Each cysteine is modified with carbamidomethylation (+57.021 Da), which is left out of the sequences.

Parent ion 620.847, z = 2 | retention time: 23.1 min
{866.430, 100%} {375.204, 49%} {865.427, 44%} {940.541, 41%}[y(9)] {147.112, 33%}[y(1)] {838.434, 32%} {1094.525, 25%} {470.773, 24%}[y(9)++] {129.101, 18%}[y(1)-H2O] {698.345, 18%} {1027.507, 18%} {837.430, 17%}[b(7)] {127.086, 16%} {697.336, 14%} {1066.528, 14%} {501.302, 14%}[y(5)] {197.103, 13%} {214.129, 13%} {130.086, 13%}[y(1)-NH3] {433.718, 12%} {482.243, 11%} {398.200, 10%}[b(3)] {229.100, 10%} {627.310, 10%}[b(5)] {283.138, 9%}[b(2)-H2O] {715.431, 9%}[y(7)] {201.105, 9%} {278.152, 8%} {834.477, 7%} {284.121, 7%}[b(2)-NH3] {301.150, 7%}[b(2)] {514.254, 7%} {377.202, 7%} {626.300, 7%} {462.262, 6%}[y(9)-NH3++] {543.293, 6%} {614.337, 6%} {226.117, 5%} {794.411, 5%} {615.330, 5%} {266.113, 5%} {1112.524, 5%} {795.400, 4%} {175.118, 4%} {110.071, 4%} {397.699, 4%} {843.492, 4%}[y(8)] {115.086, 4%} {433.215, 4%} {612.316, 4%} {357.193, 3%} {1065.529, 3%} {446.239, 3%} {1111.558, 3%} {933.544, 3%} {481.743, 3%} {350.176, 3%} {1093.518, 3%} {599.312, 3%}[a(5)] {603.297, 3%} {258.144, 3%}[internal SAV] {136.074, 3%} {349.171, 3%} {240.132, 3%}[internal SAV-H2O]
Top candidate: EK[+43.0058]PQTLPSAVK [leaning] / [+43.0058]-EKPQTLPSAVK [doubtful]
Same sequence; the site is what is uncertain.
Observed mass: 1239.679 Da

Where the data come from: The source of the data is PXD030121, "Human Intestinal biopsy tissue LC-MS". Sample species: Homo sapiens. Conditions of this sample: material: colon biopsy tissue; clinical group: severe ulcerative colitis; treatment: none (no infliximab history). Digestion of the proteins employed trypsin. MS/MS on Orbitrap Exploris 480, fragmentation by HCD.